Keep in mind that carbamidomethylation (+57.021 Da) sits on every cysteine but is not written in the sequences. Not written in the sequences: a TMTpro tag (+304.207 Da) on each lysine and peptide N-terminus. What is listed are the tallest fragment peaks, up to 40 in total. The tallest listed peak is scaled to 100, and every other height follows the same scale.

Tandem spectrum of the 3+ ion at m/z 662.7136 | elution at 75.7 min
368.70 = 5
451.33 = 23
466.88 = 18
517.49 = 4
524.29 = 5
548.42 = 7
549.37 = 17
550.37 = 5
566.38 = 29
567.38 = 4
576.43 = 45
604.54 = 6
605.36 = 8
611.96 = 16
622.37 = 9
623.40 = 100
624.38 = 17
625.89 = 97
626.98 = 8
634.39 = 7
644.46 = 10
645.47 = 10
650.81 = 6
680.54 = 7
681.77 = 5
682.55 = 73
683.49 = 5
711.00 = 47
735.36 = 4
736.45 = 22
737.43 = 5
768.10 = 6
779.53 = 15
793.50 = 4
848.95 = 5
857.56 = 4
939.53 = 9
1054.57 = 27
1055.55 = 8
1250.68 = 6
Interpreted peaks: y1 +K at 451.33; y2 +D at 566.38; y3 +G at 623.40; y4 +L at 736.45; y4++ at 368.70; y6++ +PV at 466.88; y7++ +D at 524.29; y8++ +C at 604.54; y10++ +YV at 735.36; b2 +LV at 517.49; b3 +Y at 680.54; b4 +V at 779.53; b5 +C at 939.53; b6 +D at 1054.57; b7++ +P at 576.43; b8 +V at 1250.68; b8++ at 625.89; b9++ +L at 682.55; b10++ +G at 711.00; y2-H2O at 548.42; y2-NH3 at 549.37; y3-H2O at 605.36; y2-NH3 isotope at 550.37; y3 isotope at 624.38; y4 isotope at 737.43; b6 isotope at 1055.55
First choice: LVYVCDPVLGDK
Estimated confidence: very strong
Modifications: only the fixed ones
Elemental formula: C78[13C]14H150N16[15N]4O25S
Monoisotopic mass: 1985.1153 Da
Mass error: +1.9 ppm
Explained intensity: 86%
Bond coverage: 10 of 11
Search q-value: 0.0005
Order not shown by the fragments: L1-V2

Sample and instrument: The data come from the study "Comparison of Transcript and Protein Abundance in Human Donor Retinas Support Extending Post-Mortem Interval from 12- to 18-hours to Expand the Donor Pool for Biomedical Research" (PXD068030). organism=Homo sapiens. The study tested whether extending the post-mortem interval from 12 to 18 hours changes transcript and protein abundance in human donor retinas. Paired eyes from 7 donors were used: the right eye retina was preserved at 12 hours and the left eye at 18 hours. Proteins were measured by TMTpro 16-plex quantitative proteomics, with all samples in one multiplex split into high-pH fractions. Experimental condition: material: retina (macular punch inferior to fovea); mixed in multiplex: post-mortem interval 12 h and 18 h, 7 donors; fraction: high pH fraction 30% acetonitrile. For digestion, trypsin was used. Measured on Orbitrap Eclipse (CID). Fragment m/z values are accurate only to about 0.5.